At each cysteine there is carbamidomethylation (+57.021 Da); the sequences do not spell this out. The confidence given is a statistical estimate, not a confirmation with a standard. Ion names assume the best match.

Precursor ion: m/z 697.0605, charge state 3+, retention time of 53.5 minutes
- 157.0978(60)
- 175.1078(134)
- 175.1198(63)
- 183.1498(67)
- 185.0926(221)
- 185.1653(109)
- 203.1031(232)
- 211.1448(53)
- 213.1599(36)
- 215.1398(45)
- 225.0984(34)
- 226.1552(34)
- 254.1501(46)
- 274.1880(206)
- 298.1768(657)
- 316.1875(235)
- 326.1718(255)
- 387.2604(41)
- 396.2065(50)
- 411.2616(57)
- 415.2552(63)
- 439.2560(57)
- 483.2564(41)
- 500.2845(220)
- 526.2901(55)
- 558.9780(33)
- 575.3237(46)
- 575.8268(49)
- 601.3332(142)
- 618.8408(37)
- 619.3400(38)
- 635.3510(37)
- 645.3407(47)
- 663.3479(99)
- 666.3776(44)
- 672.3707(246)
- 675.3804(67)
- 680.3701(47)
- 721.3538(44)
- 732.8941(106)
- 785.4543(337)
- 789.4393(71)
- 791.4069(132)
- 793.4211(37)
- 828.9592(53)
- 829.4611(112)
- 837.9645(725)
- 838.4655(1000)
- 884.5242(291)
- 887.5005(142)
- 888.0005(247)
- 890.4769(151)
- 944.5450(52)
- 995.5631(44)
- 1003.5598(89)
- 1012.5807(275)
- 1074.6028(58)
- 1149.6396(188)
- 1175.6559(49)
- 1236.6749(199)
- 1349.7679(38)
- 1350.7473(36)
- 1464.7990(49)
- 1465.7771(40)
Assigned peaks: y1 +R (175.1198) | y2 +V (274.1880) | y4 +PE (500.2845) | y5 +T (601.3332) | y6 +A (672.3707) | y7 +L (785.4543) | y8 +V (884.5242) | y9 +Q (1012.5807) | y10 +H (1149.6396) | y10(2+) (575.3237) | y11 +S (1236.6749) | y11(2+) (618.8408) | y12 +L (1349.7679) | y12(2+) (675.3804) | y13 +D (1464.7990) | y13(2+) (732.8941) | y14(2+) +L (789.4393) | y15(2+) +P (837.9645) | y16(2+) +V (887.5005) | b2 +TT (203.1031) | b3 +I (316.1875) | b4 +V (415.2552) | y4-NH3 (483.2564) | y9-NH3 (995.5631) | y12-H2O(2+) (666.3776) | y15-H2O(2+) (828.9592) | b2-H2O (185.0926) | b3-H2O (298.1768) | a2 (175.1078) | a4 (387.2604) | PL-CO internal (183.1498) | IV-CO internal (185.1653) | PL internal (211.1448) | IV internal (213.1599) | TI internal (215.1398) | SH internal (225.0984) | PLD internal (326.1718) | TIVP internal (411.2616) | PLDL internal (439.2560) | PLDLS internal (526.2901) | PLDLSH internal (663.3479) | y10(2+) M+1 (575.8268) | y11(2+) M+1 (619.3400) | y15(2+) M+1 (838.4655) | y16(2+) M+1 (888.0005)
Top candidate: TTIVPLDLSHQVLATPEVR
Confidence in the match: 0.99
Could also be: none close
Calculated monoisotopic mass: 2088.1579 Da | Error: +0.8 ppm | Precursor neutral mass: 2088.160 Da | Residues whose order the peaks leave open: P16-E17

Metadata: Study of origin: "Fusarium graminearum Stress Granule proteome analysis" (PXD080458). The sample analysed here came from Fusarium graminearum. The digesting enzyme was trypsin. Instrument: Q Exactive.